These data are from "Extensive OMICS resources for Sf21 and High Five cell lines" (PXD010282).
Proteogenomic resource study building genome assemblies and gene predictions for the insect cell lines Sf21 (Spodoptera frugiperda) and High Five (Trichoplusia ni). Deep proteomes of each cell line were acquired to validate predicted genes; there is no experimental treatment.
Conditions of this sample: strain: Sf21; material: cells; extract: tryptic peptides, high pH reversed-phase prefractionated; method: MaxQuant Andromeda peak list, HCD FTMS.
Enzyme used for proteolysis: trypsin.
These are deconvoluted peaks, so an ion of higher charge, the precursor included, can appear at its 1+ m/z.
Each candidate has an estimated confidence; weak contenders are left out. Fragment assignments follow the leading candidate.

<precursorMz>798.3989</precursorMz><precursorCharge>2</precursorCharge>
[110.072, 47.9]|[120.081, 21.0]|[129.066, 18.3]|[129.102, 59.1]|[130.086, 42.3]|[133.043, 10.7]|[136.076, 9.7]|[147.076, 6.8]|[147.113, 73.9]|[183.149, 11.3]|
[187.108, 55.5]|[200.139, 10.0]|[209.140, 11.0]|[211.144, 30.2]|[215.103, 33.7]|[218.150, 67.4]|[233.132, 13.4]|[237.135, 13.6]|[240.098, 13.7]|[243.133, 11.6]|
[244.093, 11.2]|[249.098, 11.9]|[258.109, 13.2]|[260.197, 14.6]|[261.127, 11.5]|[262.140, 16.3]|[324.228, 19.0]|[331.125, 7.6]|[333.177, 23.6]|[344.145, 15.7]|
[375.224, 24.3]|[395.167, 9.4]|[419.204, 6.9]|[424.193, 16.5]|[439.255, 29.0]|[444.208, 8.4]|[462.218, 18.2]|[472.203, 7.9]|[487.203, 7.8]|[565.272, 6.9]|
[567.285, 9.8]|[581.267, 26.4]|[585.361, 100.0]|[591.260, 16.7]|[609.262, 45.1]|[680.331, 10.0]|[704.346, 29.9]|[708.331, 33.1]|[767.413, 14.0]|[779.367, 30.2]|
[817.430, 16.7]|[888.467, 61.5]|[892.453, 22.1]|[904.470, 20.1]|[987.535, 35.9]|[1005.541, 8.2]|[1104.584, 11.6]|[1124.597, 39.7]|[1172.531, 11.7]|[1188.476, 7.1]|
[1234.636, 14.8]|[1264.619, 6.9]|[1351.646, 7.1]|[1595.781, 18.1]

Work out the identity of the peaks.
147.113 is y1+ +K, 218.150 is y2+ +A, 333.177 is y3+ +D, 462.218 is y4+ +E, 591.260 is y5+ +E, 704.346 is y6+ +L, 817.430 is y7+ +I, 888.467 is y8+ +A, 987.535 is y9+ +V, 1124.597 is y10+ +H, 215.103 is b2+ +DV, 344.145 is b3+ +E, 472.203 is b4+ +Q, 609.262 is b5+ +H, 708.331 is b6+ +V, 779.367 is b7+ +A, 892.453 is b8+ +I, 1005.541 is b9+ +L, 129.102 is y1-H2O+, 130.086 is y1-NH3+, 200.139 is y2-H2O+, 444.208 is y4-H2O+, 1234.636 is y11-H2O+, 187.108 is a2+, 581.267 is a5+, 680.331 is a6+, 1595.781 is prec+, 209.140 is internal HV-CO, 237.135 is internal HV, 240.098 is internal EQ-H2O, 243.133 is internal LE, 258.109 is internal EQ, 395.167 is internal EQH, 487.203 is internal LEED, 110.072 is immonium H

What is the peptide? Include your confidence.
1. DVEQHVAILEEDAK [very high]

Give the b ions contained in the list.
b2, b3, b4, b5, b6, b7, b8 and b9.